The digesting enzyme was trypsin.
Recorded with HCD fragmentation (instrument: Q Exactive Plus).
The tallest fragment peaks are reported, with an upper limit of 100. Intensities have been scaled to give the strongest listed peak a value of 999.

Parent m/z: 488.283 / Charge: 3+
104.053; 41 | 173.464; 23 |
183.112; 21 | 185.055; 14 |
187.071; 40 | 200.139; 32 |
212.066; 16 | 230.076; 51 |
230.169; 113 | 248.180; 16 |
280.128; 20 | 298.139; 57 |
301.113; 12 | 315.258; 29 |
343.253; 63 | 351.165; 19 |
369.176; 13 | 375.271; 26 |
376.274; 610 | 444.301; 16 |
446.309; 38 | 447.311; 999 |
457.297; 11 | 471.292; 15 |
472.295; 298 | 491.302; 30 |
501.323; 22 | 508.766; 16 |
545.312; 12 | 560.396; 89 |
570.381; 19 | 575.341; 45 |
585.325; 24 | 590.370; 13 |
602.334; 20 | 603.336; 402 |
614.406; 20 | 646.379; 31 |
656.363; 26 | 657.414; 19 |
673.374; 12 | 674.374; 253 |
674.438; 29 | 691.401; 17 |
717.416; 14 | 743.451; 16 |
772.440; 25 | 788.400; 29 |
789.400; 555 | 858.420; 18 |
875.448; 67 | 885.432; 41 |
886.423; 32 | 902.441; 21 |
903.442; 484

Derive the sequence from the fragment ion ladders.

Given a precursor m/z of 488.283 and a charge of 3+, the neutral mass equals 1461.827 Da.

Reading from the C-terminal end, the y series starts at water plus a proton (19.018):
y1 376.274: +357.256 = K(+229.16)
y2 447.311: +71.037 = A
y3 560.396: +113.085 = L/I
y4 674.438: +114.042 = N
Gap between the last y ion and the whole peptide (MH+): 788.40 = an unresolved gap

With a proton (1.007) as the starting point, the b ladder from the N-terminus reads:
b1 343.253: +342.246 = L/I with the terminal +229.16
b2 472.295: +129.042 = E
b3 603.336: +131.041 = M
b4 674.374: +71.038 = A
b5 789.400: +115.026 = D
b6 903.442: +114.042 = N
Subtract the last b ion from the whole peptide (MH+, less water): 541.38 = an unresolved gap

Matched peptide: [TMT6plex]-IEMADNLAK[TMT6plex]. Calculated mass: 1461.827 Da. The mass differences alone cannot distinguish L from I.

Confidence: 99%
Assigned peaks: 104.053: imm(M), 187.071: internal AD, 230.076: internal DN, 230.169: cleaved tag, 301.113: internal ADN, 315.258: a1, 343.253: b1, 376.274: y1, 444.301: a2, 447.311: y2, 472.295: b2, 560.396: y3, 575.341: a3, 585.325: b3-18, 603.336: b3, 646.379: a4, 656.363: b4-18, 657.414: y4-17, 674.374: b4, 674.438: y4, 772.440: y5-17, 789.400: b5, 875.448: a6, 885.432: b6-18, 886.423: b6-17, 903.442: b6